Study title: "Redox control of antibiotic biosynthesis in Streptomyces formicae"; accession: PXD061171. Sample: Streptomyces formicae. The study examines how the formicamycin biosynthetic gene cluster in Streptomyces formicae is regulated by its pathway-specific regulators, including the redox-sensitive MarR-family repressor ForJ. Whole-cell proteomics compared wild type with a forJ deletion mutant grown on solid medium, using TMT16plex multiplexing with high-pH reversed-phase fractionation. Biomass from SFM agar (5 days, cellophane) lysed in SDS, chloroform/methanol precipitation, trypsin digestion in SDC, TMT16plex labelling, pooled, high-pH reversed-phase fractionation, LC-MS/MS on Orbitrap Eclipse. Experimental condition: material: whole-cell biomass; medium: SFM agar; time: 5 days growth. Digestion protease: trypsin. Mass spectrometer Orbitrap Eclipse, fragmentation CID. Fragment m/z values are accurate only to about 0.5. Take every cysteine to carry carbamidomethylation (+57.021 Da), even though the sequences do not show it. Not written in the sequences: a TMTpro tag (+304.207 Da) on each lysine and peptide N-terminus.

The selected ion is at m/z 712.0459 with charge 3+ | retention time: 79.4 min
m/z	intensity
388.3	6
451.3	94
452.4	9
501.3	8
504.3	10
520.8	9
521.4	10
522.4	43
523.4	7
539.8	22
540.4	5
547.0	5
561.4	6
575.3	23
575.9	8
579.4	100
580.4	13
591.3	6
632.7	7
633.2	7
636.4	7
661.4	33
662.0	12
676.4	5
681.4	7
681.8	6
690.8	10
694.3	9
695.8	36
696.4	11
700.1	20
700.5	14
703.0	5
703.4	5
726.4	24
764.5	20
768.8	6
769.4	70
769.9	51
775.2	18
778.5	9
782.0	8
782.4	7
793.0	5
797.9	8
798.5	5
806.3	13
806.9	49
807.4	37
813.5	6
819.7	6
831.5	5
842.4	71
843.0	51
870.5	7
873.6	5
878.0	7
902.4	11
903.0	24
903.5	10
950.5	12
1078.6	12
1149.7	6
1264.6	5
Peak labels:
mz,ion
451.3,y1 +K
522.4,y2 +A
579.4,y3 +G
726.4,y4 +F
813.5,y5 +S
870.5,y6 +G
636.4,b3 +MTV
764.5,b4 +Q
950.5,b5 +W
1078.6,b7 +GA
539.8,b7++
1149.7,b8 +A
575.3,b8++
1264.6,b9 +D
661.4,b10++ +G
778.5,b12++ +SF
806.9,b13++ +G
842.4,b14++ +A
561.4,y3-H2O
695.8,b11-H2O++
769.4,b12-H2O++
797.9,b13-H2O++
504.3,y2-H2O or b6++
452.4,y1 isotope
523.4,y2 isotope
580.4,y3 isotope
Proposed sequence: MTVQWGAADGSFGAK (confidence 99%)
Modifications: only the fixed ones
Molecular formula: C83[13C]14H150N20[15N]4O27S
Calculated mass: 2133.1174 Da
Intensity explained: 61%
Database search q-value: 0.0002
Protein match: VCBS repeat-containing protein (KY5_8032c, A0A291QMH7)
Residues: 81-95
Measured neutral mass: 2133.116 Da
Order taken from the database: M1-V3, G6-A7